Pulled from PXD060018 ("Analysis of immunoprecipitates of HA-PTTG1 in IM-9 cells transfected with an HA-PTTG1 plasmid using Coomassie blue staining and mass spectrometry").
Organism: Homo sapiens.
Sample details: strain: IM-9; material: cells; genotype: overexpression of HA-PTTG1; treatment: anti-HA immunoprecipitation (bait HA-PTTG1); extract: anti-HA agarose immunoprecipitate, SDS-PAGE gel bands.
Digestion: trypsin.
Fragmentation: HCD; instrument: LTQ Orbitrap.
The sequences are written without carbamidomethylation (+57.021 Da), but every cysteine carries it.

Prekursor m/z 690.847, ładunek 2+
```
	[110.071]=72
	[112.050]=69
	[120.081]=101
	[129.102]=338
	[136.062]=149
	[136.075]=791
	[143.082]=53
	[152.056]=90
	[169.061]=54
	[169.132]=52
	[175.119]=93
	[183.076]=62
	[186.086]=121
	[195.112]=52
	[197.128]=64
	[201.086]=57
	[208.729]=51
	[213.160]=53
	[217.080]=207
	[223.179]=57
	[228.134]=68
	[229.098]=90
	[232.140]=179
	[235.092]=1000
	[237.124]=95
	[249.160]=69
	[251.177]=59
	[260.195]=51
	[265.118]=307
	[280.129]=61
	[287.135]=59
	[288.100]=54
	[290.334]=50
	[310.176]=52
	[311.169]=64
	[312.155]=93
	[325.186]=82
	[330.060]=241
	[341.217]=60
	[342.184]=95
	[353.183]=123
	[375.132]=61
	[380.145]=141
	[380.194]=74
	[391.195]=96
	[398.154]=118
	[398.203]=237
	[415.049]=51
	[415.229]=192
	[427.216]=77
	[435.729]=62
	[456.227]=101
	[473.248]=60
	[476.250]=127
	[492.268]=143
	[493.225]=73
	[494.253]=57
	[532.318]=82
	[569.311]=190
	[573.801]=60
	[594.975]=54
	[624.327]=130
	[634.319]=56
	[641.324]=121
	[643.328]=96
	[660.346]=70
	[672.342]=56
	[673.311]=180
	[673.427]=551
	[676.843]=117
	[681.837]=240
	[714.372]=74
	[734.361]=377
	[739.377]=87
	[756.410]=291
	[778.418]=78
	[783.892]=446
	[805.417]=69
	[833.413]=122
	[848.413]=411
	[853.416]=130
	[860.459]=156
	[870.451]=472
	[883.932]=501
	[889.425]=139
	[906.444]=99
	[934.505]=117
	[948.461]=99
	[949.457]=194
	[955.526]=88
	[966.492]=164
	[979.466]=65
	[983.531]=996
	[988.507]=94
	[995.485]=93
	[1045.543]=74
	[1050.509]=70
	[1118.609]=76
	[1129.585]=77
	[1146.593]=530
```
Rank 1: KTGQPMINLYTD
Match confidence: 0.99
Formula: C60H97N15O20S
Monoisotopic mass: 1379.6755 Da
Explained intensity: 50%
Backbone bonds with an ion: 7 of 11
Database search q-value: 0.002
From protein: RNA-binding protein FUS (FUS, P35637)
Protein's organism: Homo sapiens
Termini: one end was not made by the enzyme
Residues the ladder does not order: K1-Q4, P5-M6
Peak identities:
- y2, 235.09
- y3, 398.15
- b4, 415.23
- b6, 643.33
- b7, 756.41
- b8, 870.45
- b8²⁺, 435.73
- b9, 983.53
- b9²⁺, 492.27
- b10, 1146.59
- b10²⁺, 573.80
- b11²⁺, 624.33
- y2-H2O, 217.08
- y3-H2O, 380.15
- y4-H2O, 493.23
- y8-H2O, 948.46
- b4-NH3, 398.20
- b7-NH3, 739.38
- b8-NH3, 853.42
- b8-NH3²⁺, 427.22
- b9-NH3, 966.49
- b10-NH3, 1129.59
- precursor-H2O²⁺, 681.84
- internal GQ, 186.09
- internal IN, 228.13
- internal PM, 229.10
- internal YT-CO, 237.12
- internal YT, 265.12
- internal TGQ, 287.14
- internal INL, 341.22
- internal PMI, 342.18
- internal NLY, 391.20
- internal PMIN, 456.23
- internal PMINL, 569.31
- immonium Y, 136.08